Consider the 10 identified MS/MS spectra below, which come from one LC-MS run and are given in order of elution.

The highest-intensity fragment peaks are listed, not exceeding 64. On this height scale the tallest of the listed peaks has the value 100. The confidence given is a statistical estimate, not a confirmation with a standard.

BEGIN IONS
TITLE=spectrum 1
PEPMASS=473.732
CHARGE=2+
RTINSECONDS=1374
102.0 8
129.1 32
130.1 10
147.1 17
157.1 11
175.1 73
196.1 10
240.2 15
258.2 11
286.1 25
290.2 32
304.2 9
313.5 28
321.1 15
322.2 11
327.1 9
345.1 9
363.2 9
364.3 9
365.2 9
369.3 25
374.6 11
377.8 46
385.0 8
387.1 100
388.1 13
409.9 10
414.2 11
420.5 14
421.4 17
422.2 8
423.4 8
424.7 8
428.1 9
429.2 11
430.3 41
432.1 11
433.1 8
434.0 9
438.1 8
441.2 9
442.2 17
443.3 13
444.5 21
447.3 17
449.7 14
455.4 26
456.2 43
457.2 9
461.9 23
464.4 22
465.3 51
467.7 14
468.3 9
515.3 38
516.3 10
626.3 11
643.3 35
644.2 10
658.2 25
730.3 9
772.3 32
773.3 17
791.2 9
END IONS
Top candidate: SSEQKPDR (secure, 99%)
Elemental formula: C37H63N13O16 | Cleavages seen: 6 of 7 | Species: Mus musculus | Order not fixed by the main ion series: S2-E3
Identified fragments: y3 (387.1) | y1 (175.1) | y7 2+ (430.3) | y4 (515.3) | y5 (643.3) | y2 (290.2) | y6 or b7 (772.3) | b3-H2O (286.1) | a2 (147.1) | y3 isotope (388.1) | b4 (432.1) | y4 2+ (258.2) | y5-NH3 (626.3) | y1-H2O or b2-H2O (157.1) | b4-H2O (414.2) | y5 isotope (644.2) | y4 isotope (516.3) | b3 (304.2)

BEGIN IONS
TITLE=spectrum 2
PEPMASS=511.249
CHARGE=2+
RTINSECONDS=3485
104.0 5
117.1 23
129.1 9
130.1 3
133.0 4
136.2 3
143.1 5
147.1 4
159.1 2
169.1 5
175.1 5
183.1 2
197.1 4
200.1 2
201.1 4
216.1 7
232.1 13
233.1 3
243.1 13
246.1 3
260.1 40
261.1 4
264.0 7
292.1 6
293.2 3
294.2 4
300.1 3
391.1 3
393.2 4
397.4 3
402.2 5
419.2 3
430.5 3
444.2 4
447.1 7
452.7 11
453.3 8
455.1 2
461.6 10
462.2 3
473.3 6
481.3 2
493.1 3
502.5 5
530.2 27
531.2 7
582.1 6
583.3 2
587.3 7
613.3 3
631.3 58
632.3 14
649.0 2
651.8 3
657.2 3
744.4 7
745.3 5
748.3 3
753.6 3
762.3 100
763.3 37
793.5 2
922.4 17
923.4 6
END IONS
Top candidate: VC(cam)MTGALNR (secure, 99%)
Elemental formula: C40H72N14O13S2 | Cleavages seen: 7 of 8 | Species: Mus musculus | Order not fixed by the main ion series: L7-N8
Identified fragments: y7 (762.3) | y6 (631.3) | b2 (260.1) | y7 isotope (763.3) | y5 (530.2) | y8 (922.4) | y6 isotope (632.3) | b2-NH3 (243.1) | a2 (232.1) | y8-H2O 2+ (452.7) | y8 2+ (461.6) | y7-H2O (744.4) | y8 isotope (923.4) | y4 (473.3) | y3 (402.2) | immonium M (104.0) | y1 (175.1) | b3 (391.1) | y6-H2O (613.3)

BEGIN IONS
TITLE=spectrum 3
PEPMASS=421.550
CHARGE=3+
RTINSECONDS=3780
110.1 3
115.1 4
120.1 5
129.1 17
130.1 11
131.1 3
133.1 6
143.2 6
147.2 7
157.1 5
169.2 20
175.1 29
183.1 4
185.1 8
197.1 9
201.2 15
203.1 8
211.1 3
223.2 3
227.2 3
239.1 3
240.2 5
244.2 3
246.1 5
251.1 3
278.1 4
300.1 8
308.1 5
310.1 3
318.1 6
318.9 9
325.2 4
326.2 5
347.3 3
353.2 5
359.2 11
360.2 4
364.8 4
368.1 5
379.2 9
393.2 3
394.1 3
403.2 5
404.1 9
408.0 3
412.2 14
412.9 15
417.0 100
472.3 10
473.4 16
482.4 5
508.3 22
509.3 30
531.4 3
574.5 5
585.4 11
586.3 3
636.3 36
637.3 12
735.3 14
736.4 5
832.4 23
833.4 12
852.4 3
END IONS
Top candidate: DSDIPVKEGFR (secure, 99%)
Elemental formula: C55H87N15O19 | Cleavages seen: 9 of 10 | Species: Mus musculus | Order not fixed by the main ion series: G9-F10
Identified fragments: y7 2+ (417.0) | y5 (636.3) | y1 (175.1) | y7 (832.4) | y4 (508.3) | y8 2+ (473.4) | y6 (735.3) | y5 isotope (637.3) | y7 isotope (833.4) | y6-H2O 2+ (359.2) | y5 2+ (318.9) | y3 (379.2) | b2 (203.1) | b2-H2O (185.1) | b3-H2O (300.1) | b3 (318.1) | y6 isotope (736.4) | y6 2+ (368.1) | a4 (403.2) | y1-H2O (157.1) | y10 2+ (574.5) | immonium F (120.1)

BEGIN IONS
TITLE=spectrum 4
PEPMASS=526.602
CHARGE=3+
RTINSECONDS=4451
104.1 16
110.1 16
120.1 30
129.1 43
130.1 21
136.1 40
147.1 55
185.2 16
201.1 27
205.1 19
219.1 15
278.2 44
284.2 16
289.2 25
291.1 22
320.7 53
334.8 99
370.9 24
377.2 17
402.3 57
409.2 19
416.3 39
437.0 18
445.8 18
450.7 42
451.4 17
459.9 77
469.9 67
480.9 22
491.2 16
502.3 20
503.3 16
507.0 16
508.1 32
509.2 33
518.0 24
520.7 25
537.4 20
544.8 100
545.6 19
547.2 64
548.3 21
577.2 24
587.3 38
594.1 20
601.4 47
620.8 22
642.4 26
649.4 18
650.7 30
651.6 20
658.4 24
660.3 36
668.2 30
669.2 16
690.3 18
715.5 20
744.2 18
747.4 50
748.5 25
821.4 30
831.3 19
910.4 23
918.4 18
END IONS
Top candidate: HRDVC(cam)YSIGLVMK (secure, 99%)
Elemental formula: C68H112N20O19S2 | Cleavages seen: 10 of 12 | Species: Mus musculus | Order not fixed by the main ion series: H1-D3
Identified fragments: b9 2+ (544.8) | b5 2+ (334.8) | b7 2+ (459.9) | y5 (547.2) | y1 (147.1) | y7 (747.4) | b10 2+ (601.4) | y2 (278.2) | y1-H2O (129.1) | immonium Y (136.1) | b6 2+ (416.3) | y6 (660.3) | b4 (508.1) | b11 2+ (650.7) | b5 (668.2) | parent-H2O 3+ (520.7) | y7 isotope (748.5) | y8 (910.4) | y5 isotope (548.3) | b3 (409.2) | b6 (831.3) | b3 2+ (205.1) | b7 (918.4) | y3 (377.2) | immonium H (110.1) | b5 isotope (669.2) | b4-NH3 (491.2) | immonium M (104.1)

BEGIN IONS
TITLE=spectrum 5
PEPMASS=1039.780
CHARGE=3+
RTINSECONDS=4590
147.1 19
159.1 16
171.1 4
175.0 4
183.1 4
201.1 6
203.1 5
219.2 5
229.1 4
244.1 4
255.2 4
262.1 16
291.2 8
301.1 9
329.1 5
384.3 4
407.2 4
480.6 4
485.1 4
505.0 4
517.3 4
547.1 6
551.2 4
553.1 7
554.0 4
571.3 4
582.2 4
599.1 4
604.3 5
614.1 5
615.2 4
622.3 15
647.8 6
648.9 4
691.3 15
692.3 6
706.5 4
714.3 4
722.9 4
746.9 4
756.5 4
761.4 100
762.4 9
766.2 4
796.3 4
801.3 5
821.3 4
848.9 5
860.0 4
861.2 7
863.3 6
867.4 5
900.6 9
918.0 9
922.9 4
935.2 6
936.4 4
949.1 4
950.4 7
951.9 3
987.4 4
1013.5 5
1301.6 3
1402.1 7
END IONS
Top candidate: AGWSDSSQVSSPERDSETFNSGDSGLGDSR (probable, 90%)
Elemental formula: C125H189N39O55 | Cleavages seen: 10 of 29 | Species: Mus musculus | Order not fixed by the main ion series: A1-W3, S4-D5, S6-S11, P12-E13, R14-N20, G22-D23, S24-G25, L26-D28
Identified fragments: y22-H2O 3+ or y22-NH3 3+ (761.4) | immonium W (159.1) | y2 (262.1) | y7 (691.3) | y17 2+ (900.6) | y27 2+ (1402.1) | y10 (950.4) | y7 isotope (692.3) | y5 (547.1) | y9 (863.3) | y19 2+ (1013.5) | b8-H2O (801.3) | y2-H2O (244.1) | b10-H2O (987.4) | b5 (517.3) | y1 (175.0)

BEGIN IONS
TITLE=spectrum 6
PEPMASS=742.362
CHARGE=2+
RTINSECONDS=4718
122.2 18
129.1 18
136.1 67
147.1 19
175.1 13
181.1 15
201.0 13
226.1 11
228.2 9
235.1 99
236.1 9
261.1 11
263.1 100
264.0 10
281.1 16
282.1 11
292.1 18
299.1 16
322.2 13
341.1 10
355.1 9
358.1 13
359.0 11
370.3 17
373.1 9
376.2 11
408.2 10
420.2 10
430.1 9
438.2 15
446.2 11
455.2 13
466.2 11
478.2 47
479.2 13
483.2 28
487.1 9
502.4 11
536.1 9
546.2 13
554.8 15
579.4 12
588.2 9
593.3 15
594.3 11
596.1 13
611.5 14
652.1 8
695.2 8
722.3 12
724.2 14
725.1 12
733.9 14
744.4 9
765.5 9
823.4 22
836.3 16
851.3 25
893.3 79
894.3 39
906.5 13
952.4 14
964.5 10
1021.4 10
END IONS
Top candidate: YVISQGNEDGVFR (secure, 99%)
Elemental formula: C65H98N18O22 | Cleavages seen: 10 of 12 | Species: Mus musculus | Order not fixed by the main ion series: Y1-V2, G10-V11
Identified fragments: b2 (263.1) | a2 (235.1) | y8 (893.3) | y4 (478.2) | y8 isotope (894.3) | y7 (836.3) | y5 (593.3) | y10 2+ (554.8) | y4 isotope (479.2) | y2 (322.2) | b3-H2O (358.1) | y1 (175.1) | y6 (722.3) | b3 (376.2) | y9 (1021.4)

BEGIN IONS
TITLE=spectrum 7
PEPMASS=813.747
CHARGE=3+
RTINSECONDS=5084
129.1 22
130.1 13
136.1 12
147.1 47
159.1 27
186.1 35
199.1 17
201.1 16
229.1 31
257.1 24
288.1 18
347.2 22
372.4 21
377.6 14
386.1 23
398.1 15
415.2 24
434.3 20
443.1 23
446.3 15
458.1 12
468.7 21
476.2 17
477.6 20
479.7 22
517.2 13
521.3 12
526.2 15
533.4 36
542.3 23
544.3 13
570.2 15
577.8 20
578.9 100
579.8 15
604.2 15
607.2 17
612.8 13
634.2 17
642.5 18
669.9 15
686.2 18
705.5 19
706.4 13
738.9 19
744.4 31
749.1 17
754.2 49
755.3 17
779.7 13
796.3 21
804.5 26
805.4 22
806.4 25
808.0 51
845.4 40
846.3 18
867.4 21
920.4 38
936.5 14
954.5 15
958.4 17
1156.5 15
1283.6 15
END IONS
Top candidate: GRPVSAADLSEAEPTLTHMSITR (secure, 99%)
Elemental formula: C102H171N31O36S | Cleavages seen: 11 of 22 | Species: Mus musculus | Order not fixed by the main ion series: G1-D8, P14-T15, S20-R23
Identified fragments: y10 2+ (578.9) | parent-H2O 3+ (808.0) | b8 (754.2) | y7 (845.4) | b11-H2O 2+ (533.4) | a2 (186.1) | y6 (744.4) | b11 2+ (542.3) | y8 2+ (479.7) | b9 (867.4) | b12 2+ (577.8) | b10 2+ (477.6) | b9 2+ (434.3) | b13 2+ (642.5) | y7 isotope (846.3) | y5 (607.2) | y8 (958.4) | b8 isotope (755.3) | y4 (476.2) | b13 (1283.6) | y10 (1156.5) | b10 (954.5) | y17 2+ or b10-H2O (936.5) | b8 2+ (377.6)

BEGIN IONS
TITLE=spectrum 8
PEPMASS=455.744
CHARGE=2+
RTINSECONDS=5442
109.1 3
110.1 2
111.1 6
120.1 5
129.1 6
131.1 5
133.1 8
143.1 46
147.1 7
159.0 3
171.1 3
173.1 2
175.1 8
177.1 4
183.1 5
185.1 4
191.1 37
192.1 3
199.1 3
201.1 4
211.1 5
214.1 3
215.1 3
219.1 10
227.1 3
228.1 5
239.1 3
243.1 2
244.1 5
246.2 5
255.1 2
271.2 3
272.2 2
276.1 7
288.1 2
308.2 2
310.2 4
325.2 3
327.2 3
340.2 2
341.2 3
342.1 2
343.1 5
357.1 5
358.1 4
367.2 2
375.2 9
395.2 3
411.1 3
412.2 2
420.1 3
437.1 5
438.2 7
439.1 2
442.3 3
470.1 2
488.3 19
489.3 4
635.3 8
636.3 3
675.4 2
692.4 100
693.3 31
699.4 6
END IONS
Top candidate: SMGFLSIR (secure, 99%)
Elemental formula: C40H67N11O11S | Cleavages seen: 6 of 7 | Species: Mus musculus | Order not fixed by the main ion series: S1-M2
Identified fragments: y6 (692.4) | a2 (191.1) | y6 isotope (693.3) | y4 (488.3) | b2 (219.1) | y3 (375.2) | y5 (635.3) | y1 (175.1) | b3 (276.1) | immonium F (120.1) | b2-H2O (201.1) | y4 isotope (489.3) | y2-NH3 (271.2) | y5 isotope (636.3) | y6-NH3 (675.4) | y2 (288.1)

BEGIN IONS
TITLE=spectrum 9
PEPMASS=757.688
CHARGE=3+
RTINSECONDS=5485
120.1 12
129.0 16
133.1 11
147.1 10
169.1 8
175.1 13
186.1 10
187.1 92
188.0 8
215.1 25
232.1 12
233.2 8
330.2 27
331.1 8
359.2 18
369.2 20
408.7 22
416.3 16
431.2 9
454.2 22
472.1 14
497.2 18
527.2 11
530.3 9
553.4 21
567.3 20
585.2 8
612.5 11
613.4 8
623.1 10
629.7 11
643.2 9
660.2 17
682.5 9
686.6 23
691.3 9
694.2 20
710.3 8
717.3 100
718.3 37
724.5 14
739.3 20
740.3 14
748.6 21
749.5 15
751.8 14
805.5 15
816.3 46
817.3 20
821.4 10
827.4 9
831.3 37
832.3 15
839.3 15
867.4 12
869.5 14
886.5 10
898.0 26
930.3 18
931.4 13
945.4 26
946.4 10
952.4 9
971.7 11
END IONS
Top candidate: TLDFGKFDEIC(cam)EVGYQHGR (secure, 99%)
Elemental formula: C100H147N27O32S | Cleavages seen: 15 of 18 | Species: Mus musculus | Order not fixed by the main ion series: T1-L2, F7-E9
Identified fragments: y6 (717.3) | a2 (187.1) | y7 (816.3) | y6 isotope (718.3) | b3 (330.2) | y15 2+ (898.0) | y8 (945.4) | b2 (215.1) | y7 2+ (408.7) | y9 2+ (553.4) | y7 isotope (817.3) | y3 (369.2) | y6 2+ (359.2) | y4 (497.2) | y5 (660.2) | y13 2+ (805.5) | parent-H2O 3+ (751.8) | y14 2+ (869.5) | y1 (175.1) | y2 (232.1) | immonium F (120.1) | b9 2+ (527.2) | y16 2+ (971.7) | y8 isotope (946.4) | b16 2+ (952.4) | y5-NH3 (643.2)

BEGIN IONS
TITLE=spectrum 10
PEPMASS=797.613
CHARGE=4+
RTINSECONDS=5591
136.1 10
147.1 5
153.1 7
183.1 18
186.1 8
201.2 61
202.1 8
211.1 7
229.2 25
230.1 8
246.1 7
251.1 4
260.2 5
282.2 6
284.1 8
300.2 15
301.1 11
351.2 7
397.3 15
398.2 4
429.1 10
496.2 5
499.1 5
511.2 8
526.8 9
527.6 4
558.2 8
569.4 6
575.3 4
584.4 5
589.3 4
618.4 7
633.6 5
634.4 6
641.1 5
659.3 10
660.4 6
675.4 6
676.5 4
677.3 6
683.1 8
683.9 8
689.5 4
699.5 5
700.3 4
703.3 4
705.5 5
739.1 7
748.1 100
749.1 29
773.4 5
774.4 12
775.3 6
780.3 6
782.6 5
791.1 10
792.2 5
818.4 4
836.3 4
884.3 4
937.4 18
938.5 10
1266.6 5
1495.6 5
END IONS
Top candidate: EVANDPAGPHNEYEGIPMAEEYDYVHLK (probable, 90%)
Elemental formula: C141H203N35O48S | Cleavages seen: 13 of 27 | Species: Mus musculus | Order not fixed by the main ion series: E1-V2, N4-G15, A19-E21
Identified fragments: y12 2+ (748.1) | a2 (201.2) | b2 (229.2) | y7 (937.4) | y3 (397.3) | b3 (300.2) | y6 (774.4) | y5 (659.3) | b15 2+ (791.1) | immonium Y (136.1) | y7 isotope (938.5) | b5-H2O (511.2) | b2-H2O (211.1) | y6 isotope (775.3) | b3-H2O (282.2) | y4 (496.2) | y1 (147.1) | y2 (260.2) | y11 2+ (699.5) | y10 (1266.6) | y3 isotope (398.2)

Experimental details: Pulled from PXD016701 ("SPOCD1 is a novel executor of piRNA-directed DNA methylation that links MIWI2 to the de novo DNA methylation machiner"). The origin of the sample is Mus musculus. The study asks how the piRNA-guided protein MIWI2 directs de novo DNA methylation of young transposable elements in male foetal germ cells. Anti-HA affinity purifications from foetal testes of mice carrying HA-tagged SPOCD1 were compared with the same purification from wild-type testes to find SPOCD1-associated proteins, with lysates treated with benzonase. Conditions of this sample: material: foetal testis; time: embryonic day 16.5; genotype: Spocd1 HA-tagged (Spocd1HA/+); treatment: benzonase; extract: anti-HA immunoprecipitation. The digestion used trypsin. Fragmentation was carried out by HCD, with Orbitrap Fusion Lumos as the instrument. Fragment m/z values are accurate only to about 0.5.